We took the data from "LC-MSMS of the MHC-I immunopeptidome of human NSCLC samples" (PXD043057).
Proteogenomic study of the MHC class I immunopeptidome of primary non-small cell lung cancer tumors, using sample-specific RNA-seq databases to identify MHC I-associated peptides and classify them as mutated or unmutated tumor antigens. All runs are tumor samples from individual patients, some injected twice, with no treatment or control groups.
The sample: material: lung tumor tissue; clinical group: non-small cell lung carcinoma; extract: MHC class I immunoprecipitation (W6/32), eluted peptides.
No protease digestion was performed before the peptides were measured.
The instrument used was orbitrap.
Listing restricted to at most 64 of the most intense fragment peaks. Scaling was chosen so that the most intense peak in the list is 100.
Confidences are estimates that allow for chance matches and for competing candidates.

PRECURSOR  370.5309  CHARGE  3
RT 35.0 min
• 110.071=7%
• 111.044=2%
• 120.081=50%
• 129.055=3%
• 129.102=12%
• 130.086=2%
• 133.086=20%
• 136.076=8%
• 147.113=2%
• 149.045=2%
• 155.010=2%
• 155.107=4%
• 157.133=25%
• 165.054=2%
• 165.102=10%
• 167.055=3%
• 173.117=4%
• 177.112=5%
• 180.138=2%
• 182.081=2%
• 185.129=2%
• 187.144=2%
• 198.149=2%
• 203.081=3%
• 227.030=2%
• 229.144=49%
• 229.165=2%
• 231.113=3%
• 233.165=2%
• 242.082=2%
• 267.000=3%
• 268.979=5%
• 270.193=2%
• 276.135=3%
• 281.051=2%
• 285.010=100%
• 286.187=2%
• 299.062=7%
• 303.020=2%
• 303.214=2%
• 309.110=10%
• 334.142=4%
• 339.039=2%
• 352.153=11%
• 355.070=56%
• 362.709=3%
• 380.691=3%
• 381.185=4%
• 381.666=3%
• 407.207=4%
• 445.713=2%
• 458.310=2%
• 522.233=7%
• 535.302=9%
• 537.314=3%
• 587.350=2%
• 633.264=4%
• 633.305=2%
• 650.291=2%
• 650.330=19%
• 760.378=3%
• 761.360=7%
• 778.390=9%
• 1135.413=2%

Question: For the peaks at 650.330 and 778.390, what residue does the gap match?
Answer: The difference is 128.060, which corresponds to glutamine (Q), residue mass 128.059.

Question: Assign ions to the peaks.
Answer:
147.113,y_1
303.214,y_2
535.302,y_4
650.330,y_5
778.390,y_6
185.129,b_2
129.102,y_1-H2O
130.086,y_1-NH3
286.187,y_2-NH3
633.305,y_5-NH3
760.378,y_6-H2O
761.360,y_6-NH3
380.691,y_6-H2O²⁺
381.185,y_6-NH3²⁺
157.133,a_2
120.081,F immonium

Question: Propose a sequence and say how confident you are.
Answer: AIFQDTMRK
Confidence in the match: 99%

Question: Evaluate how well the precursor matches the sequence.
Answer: The theoretical value, m/z 370.5306, yields a relative error of +0.9 ppm.

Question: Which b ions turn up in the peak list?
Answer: b2.